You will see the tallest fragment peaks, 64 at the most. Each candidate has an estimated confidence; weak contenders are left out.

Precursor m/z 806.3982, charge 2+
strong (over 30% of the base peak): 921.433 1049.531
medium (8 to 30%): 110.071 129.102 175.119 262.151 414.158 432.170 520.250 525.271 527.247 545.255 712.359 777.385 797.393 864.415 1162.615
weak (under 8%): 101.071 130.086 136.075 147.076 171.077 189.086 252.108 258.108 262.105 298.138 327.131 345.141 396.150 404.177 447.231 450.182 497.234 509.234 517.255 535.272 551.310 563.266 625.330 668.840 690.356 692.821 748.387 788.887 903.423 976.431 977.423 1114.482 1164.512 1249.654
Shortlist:
* TSSSSIKGSSGLGGGSSR, 0.99
Modifications: none
Backbone bonds with an ion: 12 of 17
Peak identities:
  921.433 y11
  1049.531 y12
  864.415 y10
  1162.615 y13
  432.170 b5-H2O
  797.393 precursor-H2O++
  175.119 y1
  777.385 y9
  262.151 y2
  712.359 y16++
  545.255 b6-H2O
  525.271 y12++
  520.250 y6
  690.356 y8
  1249.654 y14
  563.266 b6
  450.182 b5
  258.108 b3-H2O
  345.141 b4-H2O
  535.272 a6
  189.086 b2
  668.840 y15++
  748.387 b8
  625.330 y14++
  903.423 y11-H2O
  171.077 b2-H2O
  262.105 internal-SSS

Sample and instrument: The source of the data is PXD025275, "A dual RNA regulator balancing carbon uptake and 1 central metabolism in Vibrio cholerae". The sample was taken from Vibrio cholerae O1 biovar El Tor str. N16961. The peptides result from digestion with trypsin. Fragmentation by HCD; spectra measured on Q Exactive Plus.